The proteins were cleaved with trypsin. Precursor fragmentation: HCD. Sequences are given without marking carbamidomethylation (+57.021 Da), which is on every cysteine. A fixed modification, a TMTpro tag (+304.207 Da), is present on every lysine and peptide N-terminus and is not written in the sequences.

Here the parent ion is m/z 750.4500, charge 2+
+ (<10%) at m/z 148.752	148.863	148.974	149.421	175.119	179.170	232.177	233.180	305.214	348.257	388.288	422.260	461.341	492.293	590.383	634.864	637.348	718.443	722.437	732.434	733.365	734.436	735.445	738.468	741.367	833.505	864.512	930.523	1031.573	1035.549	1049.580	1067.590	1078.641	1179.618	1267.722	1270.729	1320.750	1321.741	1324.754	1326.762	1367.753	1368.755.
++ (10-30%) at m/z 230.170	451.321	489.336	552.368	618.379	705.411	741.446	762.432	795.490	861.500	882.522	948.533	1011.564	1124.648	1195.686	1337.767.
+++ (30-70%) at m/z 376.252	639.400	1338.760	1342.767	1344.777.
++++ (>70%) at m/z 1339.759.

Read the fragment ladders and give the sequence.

In neutral form, the 2+ precursor at m/z 750.4500 has a mass of 1498.885 Da.

Series: y; read from: C-terminus; start: water plus a proton (19.018):
y1 451.321: +432.303 = K(+304.21)
y2 552.368: +101.047 = T
y3 639.400: +87.032 = S
y4 738.468: +99.068 = V
y5 795.490: +57.022 = G
y6 882.522: +87.032 = S
y7 1011.564: +129.042 = E
y8 1124.648: +113.084 = L/I
Delta (MH+ - last y): 375.24 = A with the terminal +304.21

b fragments, read from the N-terminus, starting with one proton (1.007):
b1 376.252: +375.245 = A with the terminal +304.21
b2 489.336: +113.084 = L/I
b3 618.379: +129.043 = E
b4 705.411: +87.032 = S
b5 762.432: +57.021 = G
b6 861.500: +99.068 = V
b7 948.533: +87.033 = S
b8 1049.580: +101.047 = T
Last b ion to whole peptide (MH+, less water): 432.30 = K(+304.21)

The matched peptide reads ALESGVSTK and has a calculated mass of 1498.885 Da. Caveat: nothing in these steps tells L from I.

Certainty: confident
Peak annotations:
- tag ion, 305.214
- a1, 348.257
- b1, 376.252
- y1, 451.321
- a2, 461.341
- b2, 489.336
- y2, 552.368
- a3, 590.383
- b3, 618.379
- y3, 639.400
- b4, 705.411
- a5, 734.436
- y4, 738.468
- precursor-18(2+), 741.446
- b5, 762.432
- y5, 795.490
- a6, 833.505
- b6, 861.500
- y6-18, 864.512
- y6, 882.522
- b7-18, 930.523
- b7, 948.533
- y7, 1011.564
- b8-18, 1031.573
- b8, 1049.580
- y8, 1124.648